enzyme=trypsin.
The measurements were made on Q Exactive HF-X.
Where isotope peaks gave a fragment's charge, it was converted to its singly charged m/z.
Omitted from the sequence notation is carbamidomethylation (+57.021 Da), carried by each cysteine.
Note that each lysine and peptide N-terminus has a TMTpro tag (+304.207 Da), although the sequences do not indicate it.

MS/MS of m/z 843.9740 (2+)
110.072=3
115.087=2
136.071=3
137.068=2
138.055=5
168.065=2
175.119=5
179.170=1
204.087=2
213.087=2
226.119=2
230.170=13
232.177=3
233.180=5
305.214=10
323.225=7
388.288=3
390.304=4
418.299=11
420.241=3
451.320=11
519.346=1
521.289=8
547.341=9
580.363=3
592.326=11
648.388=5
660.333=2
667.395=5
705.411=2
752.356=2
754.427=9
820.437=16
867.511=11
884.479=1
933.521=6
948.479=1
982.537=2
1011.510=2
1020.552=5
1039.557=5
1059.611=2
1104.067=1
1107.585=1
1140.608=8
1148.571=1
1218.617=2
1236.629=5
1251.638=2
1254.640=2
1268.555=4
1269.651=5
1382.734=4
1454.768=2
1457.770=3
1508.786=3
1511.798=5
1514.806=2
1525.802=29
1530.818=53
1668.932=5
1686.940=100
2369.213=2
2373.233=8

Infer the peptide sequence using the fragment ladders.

The precursor has m/z 843.9740 and charge 2+, which gives a neutral mass of 1685.933 Da.

y ions in order from the C-terminus, measured from water plus a proton (19.018):
y1 451.320: +432.302 = K(+304.21)
y2 580.363: +129.043 = E
y3 667.395: +87.032 = S
y4 754.427: +87.032 = S
y5 867.511: +113.084 = L/I
y6 982.537: +115.026 = D
y7 1039.557: +57.020 = G
y8 1140.608: +101.051 = T
y9 1269.651: +129.043 = E
Interval from the last y ion to the full peptide (MH+): 417.29 = L/I with the terminal +304.21

Start at 1.007 (a proton) and follow the b series from the N-terminus:
b1 418.299: +417.292 = L/I with the terminal +304.21
b2 547.341: +129.042 = E
b3 648.388: +101.047 = T
b4 705.411: +57.023 = G
b5 820.437: +115.026 = D
b6 933.521: +113.084 = L/I
b7 1020.552: +87.031 = S
b8 1107.585: +87.033 = S
b9 1236.629: +129.044 = E
Taking water and the last b ion from MH+ leaves 432.30 = K(+304.21)

LETGDLSSEK is the matched peptide, and its calculated mass is 1685.933 Da. The ladders do not distinguish L from I.

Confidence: 0.99
Fragment assignments: 451.32 y1, 580.36 y2, 667.40 y3, 754.43 y4, 867.51 y5, 982.54 y6, 1039.56 y7, 1140.61 y8, 1269.65 y9, 418.30 b1, 547.34 b2, 648.39 b3, 705.41 b4, 820.44 b5, 933.52 b6, 1020.55 b7, 1107.59 b8, 1236.63 b9, 1251.64 y9-H2O, 1218.62 b9-H2O, 390.30 a1, 519.35 a2, 1686.94 prec, 305.21 whole tag